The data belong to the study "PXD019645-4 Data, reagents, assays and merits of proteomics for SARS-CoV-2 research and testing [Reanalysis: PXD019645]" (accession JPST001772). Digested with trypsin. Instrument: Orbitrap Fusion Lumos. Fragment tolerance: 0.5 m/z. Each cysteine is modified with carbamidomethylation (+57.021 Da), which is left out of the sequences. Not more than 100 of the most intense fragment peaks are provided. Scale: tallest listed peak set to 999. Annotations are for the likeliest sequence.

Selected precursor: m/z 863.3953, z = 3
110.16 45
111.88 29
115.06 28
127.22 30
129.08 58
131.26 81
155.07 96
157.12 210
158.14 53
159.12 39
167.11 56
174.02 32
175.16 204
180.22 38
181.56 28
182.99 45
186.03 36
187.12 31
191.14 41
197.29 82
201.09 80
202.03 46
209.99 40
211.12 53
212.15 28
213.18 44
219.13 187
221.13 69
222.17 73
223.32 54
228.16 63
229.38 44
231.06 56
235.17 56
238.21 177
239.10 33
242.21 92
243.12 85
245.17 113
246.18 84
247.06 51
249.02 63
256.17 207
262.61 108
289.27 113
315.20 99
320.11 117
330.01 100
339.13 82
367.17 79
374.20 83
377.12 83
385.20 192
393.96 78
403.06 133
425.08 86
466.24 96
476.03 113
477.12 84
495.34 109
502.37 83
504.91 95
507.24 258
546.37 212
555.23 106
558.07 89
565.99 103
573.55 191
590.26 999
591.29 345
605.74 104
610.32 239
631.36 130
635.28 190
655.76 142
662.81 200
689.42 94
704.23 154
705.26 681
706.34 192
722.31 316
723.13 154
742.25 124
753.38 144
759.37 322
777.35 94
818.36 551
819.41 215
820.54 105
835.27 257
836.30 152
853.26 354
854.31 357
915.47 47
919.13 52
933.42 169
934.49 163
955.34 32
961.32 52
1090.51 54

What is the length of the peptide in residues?
Peptide length = 24 residues.

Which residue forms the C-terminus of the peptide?
R (arginine).

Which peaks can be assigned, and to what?
175.16 is y1, 590.26 is y6, 705.26 is y7, 818.36 is y8, 933.42 is y9, 242.21 is b2, 507.24 is b4, 635.28 is b5, 722.31 is b6, 853.26 is b7, 915.47 is y9-H2O, 1090.51 is b10-H2O, 110.16 is imm(H), 591.29 is y6 13C, 706.34 is y7 13C, 723.13 is b6 13C, 819.41 is y8 13C

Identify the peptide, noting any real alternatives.
LQQHQSMPGTM[Oxidation]AEAEDLDGGTLSR, confident, 99%

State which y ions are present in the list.
y1, y6, y7, y8 and y9.

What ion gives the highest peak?
m/z 590.26 is due to y6, that is, the last 6 residues (GGTLSR), charge 1+.